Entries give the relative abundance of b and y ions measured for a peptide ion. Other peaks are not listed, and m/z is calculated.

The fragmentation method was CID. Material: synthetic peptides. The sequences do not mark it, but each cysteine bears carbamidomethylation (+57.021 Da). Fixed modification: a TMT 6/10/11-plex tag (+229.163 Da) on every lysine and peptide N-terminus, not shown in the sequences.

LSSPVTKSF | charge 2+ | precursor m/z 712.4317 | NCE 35
[
> 253.118 = 11 (y2)
> 343.254 = 220 (b1)
> 356.216 = 11 (y4 2+)
> 430.286 = 296 (b2)
> 454.276 = 22 (y6 2+)
> 497.792 = 11 (y7 2+)
> 517.318 = 560 (b3)
> 586.376 = 472 (b7 2+)
> 610.376 = 176 (y3)
> 614.371 = 66 (b4)
> 629.892 = 999 (b8 2+)
> 810.492 = 55 (y5)
> 814.487 = 110 (b6)
> 907.545 = 988 (y6)
> 994.577 = 296 (y7)
> 1081.609 = 461 (y8)
]

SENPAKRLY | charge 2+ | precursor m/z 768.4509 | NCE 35
[
> 317.202 = 98 (b1)
> 446.245 = 333 (b2)
> 451.266 = 78 (y3)
> 488.811 = 98 (y6 2+)
> 543.321 = 157 (b6 2+)
> 545.832 = 627 (y7 2+)
> 560.288 = 372 (b3)
> 610.353 = 39 (y8 2+)
> 621.372 = 999 (b7 2+)
> 657.341 = 78 (b4)
> 677.914 = 431 (b8 2+)
> 728.378 = 98 (b5)
> 808.524 = 78 (y4)
> 879.561 = 39 (y5)
> 976.614 = 470 (y6)
> 1085.635 = 78 (b6)
> 1090.657 = 431 (y7)
> 1219.700 = 98 (y8)
]

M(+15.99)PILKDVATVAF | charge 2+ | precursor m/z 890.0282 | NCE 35
[
> 377.206 = 110 (b1)
> 586.859 = 320 (b6 2+)
> 587.342 = 100 (b3)
> 607.345 = 10 (y6)
> 636.393 = 160 (b7 2+)
> 671.912 = 230 (b8 2+)
> 700.427 = 70 (b4)
> 701.929 = 10 (y11 2+)
> 722.372 = 519 (y7)
> 771.970 = 689 (b10 2+)
> 807.489 = 999 (b11 2+)
> 1057.684 = 10 (b5)
> 1079.630 = 60 (y8)
> 1172.711 = 30 (b6)
> 1192.714 = 50 (y9)
> 1271.780 = 20 (b7)
> 1342.817 = 10 (b8)
> 1402.851 = 260 (y11)
]

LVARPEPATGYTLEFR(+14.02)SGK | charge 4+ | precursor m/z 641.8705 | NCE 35
[
> 230.820 = 10 (y4 3+)
> 335.234 = 100 (b4 2+)
> 343.254 = 50 (b1)
> 345.727 = 10 (y4 2+)
> 376.276 = 30 (y1)
> 383.760 = 30 (b5 2+)
> 419.261 = 999 (y5 2+)
> 433.297 = 70 (y2)
> 442.323 = 60 (b2)
> 448.282 = 300 (b6 2+)
> 448.589 = 150 (y9 3+)
> 483.782 = 20 (y6 2+)
> 496.808 = 20 (b7 2+)
> 513.360 = 60 (b3)
> 520.329 = 210 (y3)
> 524.958 = 10 (y12 3+)
> 532.327 = 30 (b8 2+)
> 540.324 = 20 (y7 2+)
> 557.309 = 50 (y13 3+)
> 582.851 = 30 (b9 2+)
> 590.848 = 50 (y8 2+)
> 600.323 = 20 (y14 3+)
> 611.361 = 60 (b10 2+)
> 632.674 = 30 (y15 3+)
> 669.461 = 40 (b4)
> 672.380 = 30 (y9 2+)
> 682.384 = 70 (b16 3+)
> 684.707 = 10 (y16 3+)
> 690.446 = 10 (y4)
> 692.893 = 110 (b11 2+)
> 700.890 = 60 (y10 2+)
> 708.386 = 30 (y17 3+)
> 711.395 = 20 (b17 3+)
> 730.402 = 30 (b18 3+)
> 741.409 = 100 (y18 3+)
> 743.417 = 220 (b12 2+)
> 751.414 = 130 (y11 2+)
> 786.933 = 70 (y12 2+)
> 799.959 = 90 (b13 2+)
> 835.459 = 809 (y13 2+)
> 837.514 = 30 (y5)
> 864.480 = 889 (b14 2+)
> 895.556 = 20 (b6)
> 899.980 = 10 (y14 2+)
> 938.014 = 40 (b15 2+)
> 948.507 = 180 (y15 2+)
]